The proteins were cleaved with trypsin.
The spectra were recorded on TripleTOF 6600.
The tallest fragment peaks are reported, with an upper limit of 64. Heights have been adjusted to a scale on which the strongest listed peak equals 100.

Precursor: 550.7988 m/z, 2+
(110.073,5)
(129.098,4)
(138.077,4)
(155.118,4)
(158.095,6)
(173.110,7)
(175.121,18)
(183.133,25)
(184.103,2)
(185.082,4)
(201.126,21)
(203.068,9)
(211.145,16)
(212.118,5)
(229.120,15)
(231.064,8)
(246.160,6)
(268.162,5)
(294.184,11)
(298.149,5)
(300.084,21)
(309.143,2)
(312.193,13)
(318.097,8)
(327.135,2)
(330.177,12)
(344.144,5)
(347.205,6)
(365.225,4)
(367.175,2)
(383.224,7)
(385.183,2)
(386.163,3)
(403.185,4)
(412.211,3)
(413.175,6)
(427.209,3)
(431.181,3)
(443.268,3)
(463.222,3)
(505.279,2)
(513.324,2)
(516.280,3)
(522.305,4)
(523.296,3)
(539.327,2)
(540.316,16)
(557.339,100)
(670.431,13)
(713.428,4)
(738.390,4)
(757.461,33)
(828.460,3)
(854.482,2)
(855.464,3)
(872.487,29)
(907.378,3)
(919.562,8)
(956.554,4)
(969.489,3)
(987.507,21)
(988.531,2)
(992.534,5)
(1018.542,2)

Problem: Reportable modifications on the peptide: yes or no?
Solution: Nope.

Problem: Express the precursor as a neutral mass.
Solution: 1099.583 Da = 2 × (m/z − 1.00728).

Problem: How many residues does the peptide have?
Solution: Peptide length = 10 residues.

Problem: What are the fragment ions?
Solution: 175.12: y1, 246.16: y2, 347.21: y3, 557.34: y5, 670.43: y6, 757.46: y7, 872.49: y8, 987.51: y9, 229.12: b2, 344.14: b3, 431.18: b4, 158.10: y1-NH3, 330.18: y3-NH3, 443.27: y4-NH3, 539.33: y5-H2O, 540.32: y5-NH3, 854.48: y8-H2O, 855.46: y8-NH3, 969.49: y9-H2O, 413.18: b4-H2O, 201.13: a2, 403.19: a4, 203.07: DS internal, 211.15: LP internal, 231.06: DD internal, 294.18: PLT-H2O internal, 300.08: DDS-H2O internal, 312.19: PLT internal, 318.10: DDS internal

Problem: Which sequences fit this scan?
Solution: IDDSLPLTAR [0.99]

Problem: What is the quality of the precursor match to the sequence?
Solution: theoretical_mz=550.8009; error=-3.9 ppm.

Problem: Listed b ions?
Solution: b2, b3 and b4.